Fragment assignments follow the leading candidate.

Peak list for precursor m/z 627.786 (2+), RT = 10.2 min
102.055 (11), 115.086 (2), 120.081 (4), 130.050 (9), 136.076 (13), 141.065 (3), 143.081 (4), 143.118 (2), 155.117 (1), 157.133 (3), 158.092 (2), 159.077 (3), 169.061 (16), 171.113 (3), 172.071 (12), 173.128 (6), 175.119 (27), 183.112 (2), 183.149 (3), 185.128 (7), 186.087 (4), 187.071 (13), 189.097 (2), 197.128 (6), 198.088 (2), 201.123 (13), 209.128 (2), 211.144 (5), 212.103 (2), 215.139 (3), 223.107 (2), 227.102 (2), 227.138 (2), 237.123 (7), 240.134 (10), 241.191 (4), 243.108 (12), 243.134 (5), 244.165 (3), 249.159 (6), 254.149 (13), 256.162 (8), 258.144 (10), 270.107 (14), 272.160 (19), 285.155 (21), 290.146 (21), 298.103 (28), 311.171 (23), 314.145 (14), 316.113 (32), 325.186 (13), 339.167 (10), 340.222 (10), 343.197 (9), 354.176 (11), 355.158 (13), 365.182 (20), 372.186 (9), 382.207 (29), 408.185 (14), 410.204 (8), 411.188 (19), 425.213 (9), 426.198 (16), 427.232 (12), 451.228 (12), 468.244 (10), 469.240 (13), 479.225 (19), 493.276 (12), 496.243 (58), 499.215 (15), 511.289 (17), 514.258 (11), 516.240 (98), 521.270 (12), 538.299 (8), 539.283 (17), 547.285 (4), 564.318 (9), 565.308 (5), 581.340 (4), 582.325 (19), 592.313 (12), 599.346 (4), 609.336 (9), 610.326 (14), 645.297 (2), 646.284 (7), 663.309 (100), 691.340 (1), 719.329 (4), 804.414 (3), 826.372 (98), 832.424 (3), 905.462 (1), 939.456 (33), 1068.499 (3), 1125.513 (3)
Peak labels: 102.06 [a1], 120.08 [imm. F], 136.08 [imm. Y], 158.09 [y1-NH3], 159.08 [a2], 169.06 [b2-H2O], 175.12 [y1], 187.07 [b2], 215.14 [int. EL-CO], 227.10 [int. PE], 243.13 [int. EL], 290.15 [y2], 298.10 [b3-H2O], 316.11 [b3], 411.19 [b4-H2O], 499.22 [y4-NH3], 516.24 [y4], 645.30 [y5-H2O], 646.28 [y5-NH3], 663.31 [y5], 826.37 [y6], 939.46 [y7], 1068.50 [y8], 1125.51 [y9]
Top hit: EGELYFPEDR, 0.99
Modified residues: none
Calculated monoisotopic mass: 1253.5564 Da
Bond coverage: 8 of 9
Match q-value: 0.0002
Measured neutral mass: 1253.557 Da

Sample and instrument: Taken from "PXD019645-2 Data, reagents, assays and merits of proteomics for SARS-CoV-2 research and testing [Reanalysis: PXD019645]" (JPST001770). Enzyme used for proteolysis: trypsin. Note that the instrument was Orbitrap Fusion Lumos.